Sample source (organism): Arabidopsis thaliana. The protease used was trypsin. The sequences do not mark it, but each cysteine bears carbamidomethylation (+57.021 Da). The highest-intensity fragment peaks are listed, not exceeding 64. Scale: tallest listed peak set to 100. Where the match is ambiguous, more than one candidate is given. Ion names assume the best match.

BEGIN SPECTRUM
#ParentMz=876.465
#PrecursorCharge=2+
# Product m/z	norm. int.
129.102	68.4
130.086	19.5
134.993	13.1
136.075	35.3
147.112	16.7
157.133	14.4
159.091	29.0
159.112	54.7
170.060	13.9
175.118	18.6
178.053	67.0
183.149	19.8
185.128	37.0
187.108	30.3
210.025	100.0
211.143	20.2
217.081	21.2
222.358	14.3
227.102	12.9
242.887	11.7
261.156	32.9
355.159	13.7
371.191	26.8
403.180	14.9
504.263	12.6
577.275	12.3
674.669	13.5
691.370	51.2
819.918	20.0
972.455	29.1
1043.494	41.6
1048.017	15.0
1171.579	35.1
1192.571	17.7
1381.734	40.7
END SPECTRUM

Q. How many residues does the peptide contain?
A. It contains 16 residues.

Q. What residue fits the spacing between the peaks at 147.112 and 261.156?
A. The residue matching the gap of 114.044 is asparagine (N), residue mass 114.043.

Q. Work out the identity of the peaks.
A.
147.112  y1 +K
261.156  y2 +N
577.275  y5 +GCV
972.455  y8 +FTF
1043.494  y9 +A
1171.579  y10 +K
1381.734  y12 +PI
691.370  y12++
819.918  y15++ +AAD
185.128  b2 +LA
371.191  b4 +AD
129.102  y1-H2O
130.086  y1-NH3
157.133  a2
355.159  AADP internal

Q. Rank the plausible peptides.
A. LAADPIKAFTFGCVNK
ID confidence: 99%